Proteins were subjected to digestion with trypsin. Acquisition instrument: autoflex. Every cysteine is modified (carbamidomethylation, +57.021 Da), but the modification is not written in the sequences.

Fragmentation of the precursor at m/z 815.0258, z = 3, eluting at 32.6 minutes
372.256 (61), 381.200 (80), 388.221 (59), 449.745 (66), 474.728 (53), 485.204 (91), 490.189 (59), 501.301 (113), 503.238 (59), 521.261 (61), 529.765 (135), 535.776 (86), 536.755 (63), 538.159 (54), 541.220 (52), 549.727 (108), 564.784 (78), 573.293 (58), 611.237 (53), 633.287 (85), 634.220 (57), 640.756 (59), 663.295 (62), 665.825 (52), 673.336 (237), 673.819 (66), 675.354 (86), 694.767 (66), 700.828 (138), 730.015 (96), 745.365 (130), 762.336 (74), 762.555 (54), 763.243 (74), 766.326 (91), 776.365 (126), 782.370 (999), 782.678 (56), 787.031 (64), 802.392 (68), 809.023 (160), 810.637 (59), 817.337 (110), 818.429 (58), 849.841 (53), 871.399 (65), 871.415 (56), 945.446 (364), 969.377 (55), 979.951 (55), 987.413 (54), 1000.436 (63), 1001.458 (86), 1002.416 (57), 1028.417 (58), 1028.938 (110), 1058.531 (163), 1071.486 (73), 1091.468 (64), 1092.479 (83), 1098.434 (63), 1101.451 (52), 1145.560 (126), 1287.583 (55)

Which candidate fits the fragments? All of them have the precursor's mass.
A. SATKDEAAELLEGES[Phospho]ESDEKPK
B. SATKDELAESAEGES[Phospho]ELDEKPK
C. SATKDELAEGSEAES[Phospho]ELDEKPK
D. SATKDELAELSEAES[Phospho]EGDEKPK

SATKDELAELSEAES[Phospho]EGDEKPK, labeled D.

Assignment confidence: 99%
Ions assigned: parent-H3PO4+++ at 782.370, b9 at 945.446, b13++ at 673.336, b10 at 1058.531, parent-H2O+++ at 809.023, y13-H3PO4++ at 700.828, b10++ at 529.765, b7 at 745.365, b11 at 1145.560, y4 at 501.301, y9++ at 549.727, y8++ at 485.204, y19++ at 1092.479, b11-NH3++ at 564.784, y20+++ at 762.336, y10-H3PO4 at 1071.486, y7 at 802.392, b20-H2O++ at 1091.468, y9 at 1098.434, b10-NH3++ at 521.261, y3 at 372.256, y11-H2O++ at 640.756, b4 at 388.221, b5 at 503.238, b11++ at 573.293, y18++ at 1028.417, y8-H3PO4 at 871.415, y8 at 969.377, y12-H3PO4 at 1287.583, b19-H3PO4++ at 987.413